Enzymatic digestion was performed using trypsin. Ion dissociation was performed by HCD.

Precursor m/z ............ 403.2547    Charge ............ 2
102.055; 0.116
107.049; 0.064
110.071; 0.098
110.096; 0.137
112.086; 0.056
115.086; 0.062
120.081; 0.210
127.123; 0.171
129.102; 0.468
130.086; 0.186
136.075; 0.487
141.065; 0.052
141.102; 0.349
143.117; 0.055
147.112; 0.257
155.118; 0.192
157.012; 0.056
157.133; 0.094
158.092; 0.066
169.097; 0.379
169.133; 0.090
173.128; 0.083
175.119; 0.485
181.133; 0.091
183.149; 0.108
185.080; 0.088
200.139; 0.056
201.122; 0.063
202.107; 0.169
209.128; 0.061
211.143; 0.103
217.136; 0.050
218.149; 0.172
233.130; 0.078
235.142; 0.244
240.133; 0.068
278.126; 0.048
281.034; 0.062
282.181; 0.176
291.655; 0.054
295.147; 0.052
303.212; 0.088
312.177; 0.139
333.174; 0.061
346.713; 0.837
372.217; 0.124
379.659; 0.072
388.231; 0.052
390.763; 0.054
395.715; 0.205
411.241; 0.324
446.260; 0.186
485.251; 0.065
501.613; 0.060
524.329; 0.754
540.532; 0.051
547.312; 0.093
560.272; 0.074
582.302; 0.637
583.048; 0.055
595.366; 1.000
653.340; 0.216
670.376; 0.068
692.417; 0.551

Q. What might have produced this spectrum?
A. IPALVHR
Conf.: 99%

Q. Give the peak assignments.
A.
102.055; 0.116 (none)
107.049; 0.064 (none)
110.071; 0.098 (immonium H)
110.096; 0.137 (none)
112.086; 0.056 (immonium R-NH3)
115.086; 0.062 (none)
120.081; 0.210 (none)
127.123; 0.171 (none)
129.102; 0.468 (none)
130.086; 0.186 (none)
136.075; 0.487 (none)
141.065; 0.052 (none)
141.102; 0.349 (int. PA-CO)
143.117; 0.055 (none)
147.112; 0.257 (none)
155.118; 0.192 (none)
157.012; 0.056 (none)
157.133; 0.094 (none)
158.092; 0.066 (y1-NH3)
169.097; 0.379 (int. PA)
169.133; 0.090 (none)
173.128; 0.083 (none)
175.119; 0.485 (y1)
181.133; 0.091 (none)
183.149; 0.108 (a2)
185.080; 0.088 (none)
200.139; 0.056 (none)
201.122; 0.063 (none)
202.107; 0.169 (none)
209.128; 0.061 (none)
211.143; 0.103 (b2)
217.136; 0.050 (none)
218.149; 0.172 (none)
233.130; 0.078 (none)
235.142; 0.244 (none)
240.133; 0.068 (none)
278.126; 0.048 (none)
281.034; 0.062 (none)
282.181; 0.176 (b3)
291.655; 0.054 (none)
295.147; 0.052 (none)
303.212; 0.088 (none)
312.177; 0.139 (y2)
333.174; 0.061 (none)
346.713; 0.837 (y6 2+)
372.217; 0.124 (none)
379.659; 0.072 (none)
388.231; 0.052 (none)
390.763; 0.054 (none)
395.715; 0.205 (none)
411.241; 0.324 (y3)
446.260; 0.186 (none)
485.251; 0.065 (none)
501.613; 0.060 (none)
524.329; 0.754 (y4)
540.532; 0.051 (none)
547.312; 0.093 (none)
560.272; 0.074 (none)
582.302; 0.637 (none)
583.048; 0.055 (none)
595.366; 1.000 (y5)
653.340; 0.216 (none)
670.376; 0.068 (none)
692.417; 0.551 (y6)

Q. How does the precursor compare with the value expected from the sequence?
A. We calculate m/z 403.2558, so the error is -2.7 ppm.

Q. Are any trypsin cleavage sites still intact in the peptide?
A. Missed cleavages: none.

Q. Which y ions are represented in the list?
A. y1, y2, y3, y4, y5 and y6.

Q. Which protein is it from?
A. Imidazole glycerol phosphate synthase subunit HisH (hisH, A0ABX6J8E5), residues 165 to 171.